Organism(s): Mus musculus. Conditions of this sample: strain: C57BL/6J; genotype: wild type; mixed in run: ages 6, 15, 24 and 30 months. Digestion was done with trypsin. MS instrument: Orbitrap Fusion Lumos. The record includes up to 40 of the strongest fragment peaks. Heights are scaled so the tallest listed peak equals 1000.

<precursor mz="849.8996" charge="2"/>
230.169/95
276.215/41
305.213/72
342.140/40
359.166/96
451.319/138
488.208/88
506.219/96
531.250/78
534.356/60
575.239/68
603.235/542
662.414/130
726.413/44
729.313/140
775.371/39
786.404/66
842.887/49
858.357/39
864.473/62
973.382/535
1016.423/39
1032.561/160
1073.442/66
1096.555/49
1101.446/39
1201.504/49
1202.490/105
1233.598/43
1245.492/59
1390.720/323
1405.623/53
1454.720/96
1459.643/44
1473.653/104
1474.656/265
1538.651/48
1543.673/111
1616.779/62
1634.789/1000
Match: [Acetyl]-SDSRDPASDQM[Oxidation]K[TMTpro] (confident, 99%)
Modifications: acetylation on the N-terminus, oxidation on M11 and a TMTpro tag on K12
Formula: C61[13C]7H112N18[15N]2O28S
Calculated mass: 1697.7851 Da
Precursor error: -0.3 ppm
Bond coverage: 7 of 11
Protein: Catalase (Cat, P24270)
Residues: 2-13
Precursor neutral mass: 1697.785 Da
Order not shown by the fragments: S1-D2, S3-R4, P6-S8
Explained peaks:
305.213	whole tag
359.166	int. DSR
451.319	y1
488.208	b4
534.356	y2-CH4SO
575.239	a5
603.235	b5
662.414	y3-CH4SO
726.413	y3
858.357	b8
864.473	y5-CH4SO
973.382	b9
1032.561	y7-CH4SO
1073.442	a10
1096.555	y7
1101.446	b10
1390.720	y10-CH4SO
1454.720	y10